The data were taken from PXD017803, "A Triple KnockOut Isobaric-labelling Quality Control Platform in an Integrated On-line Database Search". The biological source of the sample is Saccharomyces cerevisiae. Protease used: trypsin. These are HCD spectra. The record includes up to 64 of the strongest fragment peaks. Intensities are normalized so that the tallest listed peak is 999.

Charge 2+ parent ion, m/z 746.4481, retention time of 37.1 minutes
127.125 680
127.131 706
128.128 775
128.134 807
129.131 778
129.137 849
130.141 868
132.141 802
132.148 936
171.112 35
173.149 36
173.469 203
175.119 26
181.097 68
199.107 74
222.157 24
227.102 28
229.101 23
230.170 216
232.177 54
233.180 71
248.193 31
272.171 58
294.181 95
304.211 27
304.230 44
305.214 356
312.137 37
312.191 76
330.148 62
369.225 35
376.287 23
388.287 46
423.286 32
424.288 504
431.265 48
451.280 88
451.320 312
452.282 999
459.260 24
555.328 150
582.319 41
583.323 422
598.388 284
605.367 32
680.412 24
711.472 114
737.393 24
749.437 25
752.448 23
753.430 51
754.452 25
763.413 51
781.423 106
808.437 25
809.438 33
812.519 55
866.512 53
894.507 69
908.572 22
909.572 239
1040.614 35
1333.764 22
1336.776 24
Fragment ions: 451.320 is y1 +K[+304.2054] | 598.388 is y2 +F | 711.472 is y3 +L | 812.519 is y4 +T | 909.572 is y5 +P | 1040.614 is y6 +M | 452.282 is b1 +[+304.2054]-F | 583.323 is b2 +M | 781.423 is b4 +PT | 894.507 is b5 +L | 763.413 is b4-H2O | 424.288 is a1 | 555.328 is a2 | 753.430 is a4 | 866.512 is a5 | 294.181 is internal-PTL-H2O | 312.137 is internal-MPT-H2O | 312.191 is internal-PTL | 330.148 is internal-MPT | 459.260 is internal-PTLF | 305.214 is tag ion
First choice: [+304.2054]-FMPTLFK[+304.2054], probability 99%
Monoisotopic mass: 1490.8781 Da; Bond coverage: 6 of 6; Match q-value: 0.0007; Protein match: V-type proton ATPase subunit H (VMA13, P41807); Organism: Saccharomyces cerevisiae; Neutral mass: 1490.882 Da; Stretches of unproven order: none